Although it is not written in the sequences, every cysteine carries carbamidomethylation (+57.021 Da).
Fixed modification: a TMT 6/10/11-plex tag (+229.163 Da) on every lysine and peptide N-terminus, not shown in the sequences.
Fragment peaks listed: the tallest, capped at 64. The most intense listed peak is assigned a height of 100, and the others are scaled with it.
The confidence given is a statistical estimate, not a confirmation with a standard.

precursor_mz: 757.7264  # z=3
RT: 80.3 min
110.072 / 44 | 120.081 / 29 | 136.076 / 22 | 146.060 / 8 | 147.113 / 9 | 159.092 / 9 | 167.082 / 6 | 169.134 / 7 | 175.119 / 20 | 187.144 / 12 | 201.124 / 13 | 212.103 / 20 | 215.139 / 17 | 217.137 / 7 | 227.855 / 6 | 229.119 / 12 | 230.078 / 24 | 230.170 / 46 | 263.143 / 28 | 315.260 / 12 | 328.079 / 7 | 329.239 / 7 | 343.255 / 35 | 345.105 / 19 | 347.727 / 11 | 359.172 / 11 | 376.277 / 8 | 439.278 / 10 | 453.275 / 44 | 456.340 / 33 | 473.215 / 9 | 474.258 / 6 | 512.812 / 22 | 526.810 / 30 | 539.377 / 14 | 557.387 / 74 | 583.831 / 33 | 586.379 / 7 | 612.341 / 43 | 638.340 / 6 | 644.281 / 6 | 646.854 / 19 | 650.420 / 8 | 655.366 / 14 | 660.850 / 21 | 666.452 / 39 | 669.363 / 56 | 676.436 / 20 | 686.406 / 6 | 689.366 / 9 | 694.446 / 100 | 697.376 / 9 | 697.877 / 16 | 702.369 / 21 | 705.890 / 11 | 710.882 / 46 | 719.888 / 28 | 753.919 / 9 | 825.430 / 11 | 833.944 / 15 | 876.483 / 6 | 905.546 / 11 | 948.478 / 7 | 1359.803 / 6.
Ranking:
1. IITHPNFNGNTLDNDIML (very high)
Elemental formula: C97[13C]4H160N25[15N]O31S
Calculated monoisotopic mass: 2270.1568 Da
Precursor mass error: +0.2 ppm
Matched intensity: 76%
Cleavages seen: 13 of 17
Measured neutral mass: 2270.157 Da
Order taken from the database: P5-N6, L12-D13, N14-D15, M17-L18
Explained peaks:
| m/z | ion |
|---|---|
| 110.072 | imm(H) |
| 120.081 | imm(F) |
| 187.144 | internal-IT-CO |
| 201.124 | internal-LD-CO |
| 212.103 | internal-PN |
| 215.139 | internal-IT |
| 229.119 | internal-LD |
| 230.078 | internal-DN |
| 230.170 | tag ion |
| 263.143 | y2 |
| 315.260 | a1 |
| 343.255 | b1 |
| 345.105 | internal-DND |
| 347.727 | b4++ |
| 359.172 | internal-PNF |
| 453.275 | b6++ |
| 456.340 | b2 |
| 473.215 | internal-PNFN |
| 526.810 | b7++ |
| 539.377 | b3-H2O |
| 557.387 | b3 |
| 583.831 | b8++ |
| 612.341 | b9++ |
| 644.281 | internal-PNFNGN |
| 660.850 | b10-NH3++ |
| 666.452 | a4 |
| 669.363 | b10++ |
| 676.436 | b4-H2O |
| 694.446 | b4 |
| 710.882 | b11-H2O++ |
| 719.888 | b11++ |
| 825.430 | b13-NH3++ |
| 833.944 | b13++ |
| 905.546 | b6 |
| 948.478 | b15++ |

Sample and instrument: Organism: Drosophila melanogaster. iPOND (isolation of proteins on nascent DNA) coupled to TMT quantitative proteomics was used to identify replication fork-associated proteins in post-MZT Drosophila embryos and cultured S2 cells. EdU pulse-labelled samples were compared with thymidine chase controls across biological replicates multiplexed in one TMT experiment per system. Sample conditions: extract: iPOND streptavidin pull-down of EdU-labelled nascent chromatin; multiplexed conditions: EdU pulse and thymidine chase replicates. For digestion, trypsin was used. The experiment used HCD for fragmentation.